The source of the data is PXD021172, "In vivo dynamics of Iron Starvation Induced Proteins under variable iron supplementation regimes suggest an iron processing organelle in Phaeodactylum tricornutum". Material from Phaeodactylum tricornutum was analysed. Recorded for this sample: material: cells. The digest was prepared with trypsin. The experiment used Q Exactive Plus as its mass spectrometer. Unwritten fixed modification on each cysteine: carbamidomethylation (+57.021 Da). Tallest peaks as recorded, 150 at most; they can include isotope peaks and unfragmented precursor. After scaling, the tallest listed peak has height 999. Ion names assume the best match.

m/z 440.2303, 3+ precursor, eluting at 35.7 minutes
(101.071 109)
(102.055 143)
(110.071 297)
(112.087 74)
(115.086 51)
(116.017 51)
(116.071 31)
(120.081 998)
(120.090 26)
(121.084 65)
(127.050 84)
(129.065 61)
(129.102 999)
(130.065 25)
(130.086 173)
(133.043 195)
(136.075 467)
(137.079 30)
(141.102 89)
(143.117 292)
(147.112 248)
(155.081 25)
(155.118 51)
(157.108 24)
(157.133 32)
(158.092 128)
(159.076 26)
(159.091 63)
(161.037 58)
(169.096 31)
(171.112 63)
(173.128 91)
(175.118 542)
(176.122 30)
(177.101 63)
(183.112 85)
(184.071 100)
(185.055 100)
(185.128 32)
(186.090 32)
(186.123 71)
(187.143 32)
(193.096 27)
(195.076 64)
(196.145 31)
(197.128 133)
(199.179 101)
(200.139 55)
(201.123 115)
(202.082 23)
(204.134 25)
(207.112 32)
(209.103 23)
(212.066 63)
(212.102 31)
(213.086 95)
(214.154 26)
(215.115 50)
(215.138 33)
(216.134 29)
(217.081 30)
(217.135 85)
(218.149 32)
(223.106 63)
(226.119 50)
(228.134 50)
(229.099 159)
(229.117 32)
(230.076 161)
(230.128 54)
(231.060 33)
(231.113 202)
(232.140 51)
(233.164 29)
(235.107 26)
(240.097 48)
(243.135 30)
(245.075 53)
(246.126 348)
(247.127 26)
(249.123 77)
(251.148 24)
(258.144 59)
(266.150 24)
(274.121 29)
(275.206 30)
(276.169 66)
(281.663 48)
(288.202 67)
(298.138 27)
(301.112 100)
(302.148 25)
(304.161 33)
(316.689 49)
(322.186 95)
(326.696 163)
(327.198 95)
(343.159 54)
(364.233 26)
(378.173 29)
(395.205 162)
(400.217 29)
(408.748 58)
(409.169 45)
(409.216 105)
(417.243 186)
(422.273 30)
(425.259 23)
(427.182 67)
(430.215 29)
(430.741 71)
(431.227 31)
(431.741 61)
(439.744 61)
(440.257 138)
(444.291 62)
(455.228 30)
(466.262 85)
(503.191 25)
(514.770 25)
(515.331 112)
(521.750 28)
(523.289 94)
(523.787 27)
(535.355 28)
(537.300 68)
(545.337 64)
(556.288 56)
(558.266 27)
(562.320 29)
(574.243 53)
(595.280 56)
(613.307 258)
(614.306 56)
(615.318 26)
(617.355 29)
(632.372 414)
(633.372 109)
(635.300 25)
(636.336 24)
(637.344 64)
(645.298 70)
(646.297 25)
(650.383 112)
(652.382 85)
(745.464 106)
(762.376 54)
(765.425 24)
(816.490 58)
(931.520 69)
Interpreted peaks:
102.055	immonium E
112.087	immonium R-NH3
133.043	a1
157.108	y1-H2O
158.092	y1-NH3
175.118	y1
176.122	y1 isotope
246.126	a2
247.127	a2 isotope
274.121	b2
301.112	internal NDA
304.161	y2
316.689	y5^2+
343.159	internal LND
400.217	y3-NH3
408.748	y7^2+
417.243	y3
466.262	y8^2+
503.191	b4
514.770	y9-NH3^2+
523.289	y9^2+
523.787	y9^2+ isotope
545.337	y4
632.372	y5
633.372	y5 isotope
745.464	y6
816.490	y7
931.520	y8
Candidates:
* CLNDAISKLER 0.99
PTMs: only the fixed ones; Matched intensity: 23%; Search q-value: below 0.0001; Protein match: Myosin 29 (C6JVY2); Order taken from the database: C1-L2